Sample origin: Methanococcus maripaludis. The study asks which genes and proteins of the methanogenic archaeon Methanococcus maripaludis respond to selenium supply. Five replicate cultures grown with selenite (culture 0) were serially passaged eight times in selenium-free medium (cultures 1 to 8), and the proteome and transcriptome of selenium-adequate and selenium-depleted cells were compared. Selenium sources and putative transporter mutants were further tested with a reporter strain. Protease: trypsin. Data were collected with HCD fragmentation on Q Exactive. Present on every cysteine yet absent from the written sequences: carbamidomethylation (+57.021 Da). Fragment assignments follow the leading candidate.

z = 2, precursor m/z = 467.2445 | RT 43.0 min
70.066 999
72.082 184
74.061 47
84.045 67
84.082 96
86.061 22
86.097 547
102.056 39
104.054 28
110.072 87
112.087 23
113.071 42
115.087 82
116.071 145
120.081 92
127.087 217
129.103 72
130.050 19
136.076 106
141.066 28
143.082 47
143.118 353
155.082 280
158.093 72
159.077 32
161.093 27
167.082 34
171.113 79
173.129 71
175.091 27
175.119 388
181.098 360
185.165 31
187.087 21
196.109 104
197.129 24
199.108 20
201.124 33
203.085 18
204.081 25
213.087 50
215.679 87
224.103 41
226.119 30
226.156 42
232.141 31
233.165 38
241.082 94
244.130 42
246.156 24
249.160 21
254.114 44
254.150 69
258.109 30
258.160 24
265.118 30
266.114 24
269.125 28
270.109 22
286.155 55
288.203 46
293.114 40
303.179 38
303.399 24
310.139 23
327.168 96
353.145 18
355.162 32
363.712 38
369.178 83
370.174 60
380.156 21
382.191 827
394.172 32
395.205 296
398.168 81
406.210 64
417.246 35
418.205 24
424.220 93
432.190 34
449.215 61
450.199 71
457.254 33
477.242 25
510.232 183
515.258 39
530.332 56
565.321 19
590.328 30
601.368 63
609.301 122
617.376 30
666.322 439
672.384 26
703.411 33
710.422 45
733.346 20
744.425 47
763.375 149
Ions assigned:
175.119 → y1
232.141 → y2
395.205 → y3
510.232 → y4
609.301 → y5
666.322 → y6
763.375 → y7
382.191 → y7++
171.113 → b2
158.093 → y1-NH3
143.118 → a2
127.087 → int PG-CO
155.082 → int PG
254.150 → int PGV
369.178 → int PGVD
70.066 → P immonium
72.082 → V immonium
86.097 → L/I immonium
112.087 → R-NH3 immonium
136.076 → Y immonium
Possible identities:
* GLPGVDYGR (0.99)
Chemical formula: C41H64N12O13
Monoisotopic mass: 932.4716 Da
Neutral mass: 932.474 Da
Cleavage: one end was not made by the enzyme
Residues the ladder does not order: G1-L2